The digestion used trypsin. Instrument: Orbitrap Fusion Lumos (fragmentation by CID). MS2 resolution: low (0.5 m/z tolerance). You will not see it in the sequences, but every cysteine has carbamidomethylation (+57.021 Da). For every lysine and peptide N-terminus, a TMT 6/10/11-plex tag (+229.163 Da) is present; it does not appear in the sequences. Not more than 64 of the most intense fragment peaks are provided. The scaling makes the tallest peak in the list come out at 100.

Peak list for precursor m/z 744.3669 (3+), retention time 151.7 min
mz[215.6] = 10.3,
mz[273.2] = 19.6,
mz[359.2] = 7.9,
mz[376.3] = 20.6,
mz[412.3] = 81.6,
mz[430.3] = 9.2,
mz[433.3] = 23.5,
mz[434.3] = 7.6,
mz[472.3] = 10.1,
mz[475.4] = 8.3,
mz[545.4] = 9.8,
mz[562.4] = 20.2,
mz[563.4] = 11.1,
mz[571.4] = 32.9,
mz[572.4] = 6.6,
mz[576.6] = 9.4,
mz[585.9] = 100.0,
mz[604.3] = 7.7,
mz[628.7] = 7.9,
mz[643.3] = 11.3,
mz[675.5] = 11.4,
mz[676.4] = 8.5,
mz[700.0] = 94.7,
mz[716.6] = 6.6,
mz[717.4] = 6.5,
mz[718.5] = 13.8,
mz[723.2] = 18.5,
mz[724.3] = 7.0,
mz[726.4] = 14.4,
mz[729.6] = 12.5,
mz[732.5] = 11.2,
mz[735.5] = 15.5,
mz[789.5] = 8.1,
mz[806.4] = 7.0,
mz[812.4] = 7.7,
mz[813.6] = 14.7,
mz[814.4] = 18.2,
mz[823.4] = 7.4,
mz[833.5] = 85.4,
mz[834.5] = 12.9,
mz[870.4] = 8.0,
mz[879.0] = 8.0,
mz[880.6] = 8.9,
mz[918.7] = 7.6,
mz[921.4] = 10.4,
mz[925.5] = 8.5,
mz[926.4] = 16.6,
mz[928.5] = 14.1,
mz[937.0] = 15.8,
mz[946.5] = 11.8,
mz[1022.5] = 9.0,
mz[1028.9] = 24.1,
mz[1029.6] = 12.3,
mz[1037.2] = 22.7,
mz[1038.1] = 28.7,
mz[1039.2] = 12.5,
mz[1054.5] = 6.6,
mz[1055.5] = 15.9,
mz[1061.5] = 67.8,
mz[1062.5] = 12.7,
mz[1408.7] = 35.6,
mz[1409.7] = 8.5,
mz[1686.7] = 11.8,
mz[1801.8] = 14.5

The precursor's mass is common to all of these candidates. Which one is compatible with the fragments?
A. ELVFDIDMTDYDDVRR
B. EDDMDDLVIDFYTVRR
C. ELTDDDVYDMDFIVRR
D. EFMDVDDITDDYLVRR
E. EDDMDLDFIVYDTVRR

It's A: ELVFDIDMTDYDDVRR. The b and y ions that match come to 23 for A, 7 for B, 9 for C, 7 for D and 7 for E.

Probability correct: 99%
Fragment matches:
215.6,y3^2+
273.2,y4^2+
359.2,b1
412.3,y3-H2O or y6^2+
430.3,y3
472.3,b2
545.4,y4
571.4,b3
572.4,b3 iso1
585.9,y9^2+
643.3,y10^2+ or y5-NH3
700.0,y11^2+
718.5,b4
806.4,y6-NH3
823.4,y6
833.5,b5
834.5,b5 iso1
880.6,y14^2+
918.7,a6
921.4,y7-NH3
937.0,y15^2+
946.5,b6
1022.5,y8-NH3
1028.9,b15^2+
1061.5,b7
1062.5,b7 iso1
1408.7,b10
1409.7,b10 iso1
1686.7,b12
1801.8,b13